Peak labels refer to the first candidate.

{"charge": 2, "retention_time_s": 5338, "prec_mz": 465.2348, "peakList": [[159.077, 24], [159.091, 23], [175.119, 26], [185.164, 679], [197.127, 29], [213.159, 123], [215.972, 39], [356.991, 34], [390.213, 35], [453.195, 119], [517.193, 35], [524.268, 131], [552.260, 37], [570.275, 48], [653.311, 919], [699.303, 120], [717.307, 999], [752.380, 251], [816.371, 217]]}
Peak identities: {"185.16": "a2", "213.16": "b2", "453.20": "y4-CH4SO", "517.19": "y4", "653.31": "y6-CH4SO", "699.30": "y6-H2O", "717.31": "y6", "752.38": "y7-CH4SO", "816.37": "y7"}
Interpretation: IVSITEVM[Oxidation] with a sodium ion in place of a proton (+21.982 Da); the site is not settled
Certainty: outside chance, 25%
Other candidates: none found

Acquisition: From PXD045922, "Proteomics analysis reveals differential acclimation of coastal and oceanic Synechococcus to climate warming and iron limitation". The sample was digested using trypsin. Spectra from Q Exactive.